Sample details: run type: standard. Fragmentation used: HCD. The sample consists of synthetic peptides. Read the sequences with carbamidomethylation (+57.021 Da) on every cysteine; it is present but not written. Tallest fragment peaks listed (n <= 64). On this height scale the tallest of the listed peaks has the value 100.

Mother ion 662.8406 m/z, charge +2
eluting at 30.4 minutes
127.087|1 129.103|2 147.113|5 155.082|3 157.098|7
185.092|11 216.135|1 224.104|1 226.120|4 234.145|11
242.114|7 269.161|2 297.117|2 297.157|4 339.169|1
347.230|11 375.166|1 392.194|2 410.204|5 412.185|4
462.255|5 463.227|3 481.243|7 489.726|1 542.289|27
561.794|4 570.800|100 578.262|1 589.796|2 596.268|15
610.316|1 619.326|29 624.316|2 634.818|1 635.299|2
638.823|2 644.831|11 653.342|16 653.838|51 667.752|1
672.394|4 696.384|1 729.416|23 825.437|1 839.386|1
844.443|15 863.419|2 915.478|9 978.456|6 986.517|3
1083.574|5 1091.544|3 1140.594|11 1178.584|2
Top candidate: SPGPAADGPIDLSK, firm
PTMs: none
Molecular formula: C57H93N15O21
Cleavages seen: 12 of 13
Neutral mass: 1323.667 Da
Stretches of unproven order: P9-I10
Ions assigned:
y12 2+	570.800
prec-H2O 2+	653.838
y13 2+	619.326
y11 2+	542.289
y7	729.416
y8	844.443
b7	596.268
y12	1140.594
y2	234.145
b2	185.092
y3	347.230
y9	915.478
b6	481.243
a2	157.098
b3	242.114
b11	978.456
y4	462.255
y11	1083.574
y1	147.113
b5	410.204
y12-H2O 2+	561.794
internal-PAADG	412.185
internal-GPAA	297.157
internal-GPA	226.120
y6	672.394
y10	986.517
b12	1091.544
b6-H2O	463.227
internal-PG	155.082
y1-H2O	129.103
b5-H2O	392.194
y13-H2O 2+	610.316
b4	339.169
internal-PG-CO	127.087
y2-H2O	216.135
b3-H2O	224.104
b7-H2O	578.262